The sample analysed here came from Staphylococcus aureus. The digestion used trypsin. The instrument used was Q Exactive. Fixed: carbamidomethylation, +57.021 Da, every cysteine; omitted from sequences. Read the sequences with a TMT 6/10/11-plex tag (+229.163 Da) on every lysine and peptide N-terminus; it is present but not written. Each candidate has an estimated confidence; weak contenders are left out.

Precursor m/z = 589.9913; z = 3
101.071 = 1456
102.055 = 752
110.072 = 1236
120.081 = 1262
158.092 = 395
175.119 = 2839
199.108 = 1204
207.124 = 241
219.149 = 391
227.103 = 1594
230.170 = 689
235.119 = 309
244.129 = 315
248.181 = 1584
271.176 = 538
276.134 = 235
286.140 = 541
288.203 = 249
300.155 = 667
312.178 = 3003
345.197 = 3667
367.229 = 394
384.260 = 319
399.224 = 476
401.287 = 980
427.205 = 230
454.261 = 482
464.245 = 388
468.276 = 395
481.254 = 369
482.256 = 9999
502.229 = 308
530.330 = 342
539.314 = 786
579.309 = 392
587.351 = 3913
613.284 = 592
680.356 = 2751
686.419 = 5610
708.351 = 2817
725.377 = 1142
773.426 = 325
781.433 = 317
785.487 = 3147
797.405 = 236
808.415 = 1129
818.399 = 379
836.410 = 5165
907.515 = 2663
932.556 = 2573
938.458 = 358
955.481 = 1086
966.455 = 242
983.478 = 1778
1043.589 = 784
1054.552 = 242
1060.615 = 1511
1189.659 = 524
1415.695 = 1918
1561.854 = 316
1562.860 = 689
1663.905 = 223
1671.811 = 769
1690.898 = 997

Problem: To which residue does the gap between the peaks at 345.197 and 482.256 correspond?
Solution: Here the gap is 137.059, a match for histidine (H) with its residue mass of 137.059.

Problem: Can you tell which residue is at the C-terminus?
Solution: R, arginine.

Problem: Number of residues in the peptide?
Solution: Length: 13 residues.

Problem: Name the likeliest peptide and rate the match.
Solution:
* DHPEQFVVGEIIR | 99%

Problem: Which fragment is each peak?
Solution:
m/z 101.07: imm Q
m/z 102.06: imm E
m/z 110.07: imm H
m/z 120.08: imm F
m/z 158.09: y1-NH3
m/z 175.12: y1
m/z 199.11: internal PE-CO
m/z 207.12: internal HP-CO
m/z 227.10: internal PE
m/z 230.17: tag ion
m/z 235.12: internal HP
m/z 271.18: y2-NH3
m/z 276.13: internal QF
m/z 286.14: internal VGE
m/z 288.20: y2
m/z 300.16: internal GEI
m/z 345.20: b1
m/z 384.26: y3-NH3
m/z 399.22: internal VGEI
m/z 401.29: y3
m/z 454.26: a2
m/z 464.25: b2-H2O
m/z 482.26: b2
m/z 502.23: internal PEQF
m/z 530.33: y4
m/z 579.31: b3
m/z 587.35: y5
m/z 680.36: a4
m/z 686.42: y6
m/z 708.35: b4
m/z 785.49: y7
m/z 808.42: a5
m/z 818.40: b5-H2O
m/z 836.41: b5
m/z 932.56: y8
m/z 955.48: a6
m/z 966.46: b6-NH3
m/z 983.48: b6
m/z 1043.59: y9-NH3
m/z 1060.62: y9
m/z 1189.66: y10

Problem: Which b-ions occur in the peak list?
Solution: b1, b2, b3, b4, b5 and b6.

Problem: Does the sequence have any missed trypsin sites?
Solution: Missed cleavages: none.

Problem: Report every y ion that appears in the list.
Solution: y1, y2, y3, y4, y5, y6, y7, y8, y9 and y10.

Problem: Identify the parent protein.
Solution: GTPase Era (era, P64084), residues 184 to 196.